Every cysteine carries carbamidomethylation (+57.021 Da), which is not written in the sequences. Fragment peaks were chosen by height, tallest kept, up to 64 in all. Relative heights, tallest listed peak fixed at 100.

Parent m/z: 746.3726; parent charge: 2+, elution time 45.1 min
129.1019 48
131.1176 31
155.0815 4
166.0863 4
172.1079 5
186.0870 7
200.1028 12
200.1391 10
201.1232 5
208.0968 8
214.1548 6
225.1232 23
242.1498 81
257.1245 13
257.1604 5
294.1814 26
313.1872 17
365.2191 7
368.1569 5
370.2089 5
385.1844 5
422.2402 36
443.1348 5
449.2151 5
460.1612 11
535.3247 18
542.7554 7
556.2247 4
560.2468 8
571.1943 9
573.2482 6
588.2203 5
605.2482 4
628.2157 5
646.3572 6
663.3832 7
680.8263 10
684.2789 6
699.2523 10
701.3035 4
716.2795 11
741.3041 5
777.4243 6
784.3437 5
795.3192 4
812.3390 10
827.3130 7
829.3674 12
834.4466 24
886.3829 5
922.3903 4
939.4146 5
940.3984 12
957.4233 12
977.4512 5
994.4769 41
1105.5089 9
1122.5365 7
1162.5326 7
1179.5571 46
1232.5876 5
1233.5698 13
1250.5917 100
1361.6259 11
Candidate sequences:
1) IQAGQCGNQIGAKF, low, 50%
2) LQAGQCGNQIGAKF, low, 50%
Mass alone cannot separate the I and L versions.
Observed mass: 1490.731 Da
Labelled peaks (best match): y1 166.0863 | y2 294.1814 | y3 365.2191 | y4 422.2402 | y5 535.3247 | y6 663.3832 | y7 777.4243 | y8 834.4466 | y9 994.4769 | y10 1122.5365 | y11 1179.5571 | y12 1250.5917 | b2 242.1498 | b3 313.1872 | b4 370.2089 | b8 829.3674 | b9 957.4233 | y6-NH3 646.3572 | y9-NH3 977.4512 | y10-NH3 1105.5089 | y11-NH3 1162.5326 | y12-NH3 1233.5698 | y13-NH3 1361.6259 | b2-NH3 225.1232 | b8-NH3 812.3390 | b9-H2O 939.4146 | b9-NH3 940.3984 | a2 214.1548 | int QA-CO 172.1079 | int GQ 186.0870 | int QA 200.1028 | int AK 200.1391 | int QAG 257.1245 | int GAK 257.1604 | int QAGQ 385.1844 | int QCGN 460.1612

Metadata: Sample origin: Homo sapiens. The proteins had been digested by chymotrypsin. Measured on Orbitrap Eclipse (HCD).